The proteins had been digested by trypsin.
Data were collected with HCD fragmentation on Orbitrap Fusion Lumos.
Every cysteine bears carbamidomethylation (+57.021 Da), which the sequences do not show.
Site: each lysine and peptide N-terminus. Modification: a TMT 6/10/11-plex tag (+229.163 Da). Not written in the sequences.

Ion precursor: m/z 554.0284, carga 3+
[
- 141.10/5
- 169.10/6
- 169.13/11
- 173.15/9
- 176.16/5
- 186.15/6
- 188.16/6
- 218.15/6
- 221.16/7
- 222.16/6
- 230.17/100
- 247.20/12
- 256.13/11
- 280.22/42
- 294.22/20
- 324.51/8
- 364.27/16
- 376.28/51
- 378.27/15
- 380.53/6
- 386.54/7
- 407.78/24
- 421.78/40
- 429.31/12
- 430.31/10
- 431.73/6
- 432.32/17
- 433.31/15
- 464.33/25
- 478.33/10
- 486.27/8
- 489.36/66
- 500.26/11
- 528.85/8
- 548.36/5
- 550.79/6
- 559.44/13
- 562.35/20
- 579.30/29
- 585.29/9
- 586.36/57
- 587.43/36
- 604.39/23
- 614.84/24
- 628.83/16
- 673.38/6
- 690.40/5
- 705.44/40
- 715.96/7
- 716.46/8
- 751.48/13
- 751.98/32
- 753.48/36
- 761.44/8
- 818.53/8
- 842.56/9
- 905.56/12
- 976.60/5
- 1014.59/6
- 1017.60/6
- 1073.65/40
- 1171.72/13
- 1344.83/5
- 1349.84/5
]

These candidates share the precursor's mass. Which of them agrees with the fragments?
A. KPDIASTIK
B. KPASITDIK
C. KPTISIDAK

KPASITDIK, labeled B. Matched b and y ions stand at 8 for A, 17 for B and 6 for C.

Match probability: 99%
Peak annotations:
141.10: int(PA-CO)
169.10: int(PA)
230.17: intact tag
256.13: int(PAS)
294.22: b1++
376.28: y1
378.27: b3++
421.78: b4++
478.33: b5++
489.36: y2
528.85: b6++
559.44: a1
585.29: int(PASITD)
586.36: b7++
587.43: b1
604.39: y3
705.44: y4
818.53: y5
842.56: b4
905.56: y6
976.60: y7
1073.65: y8
1171.72: b7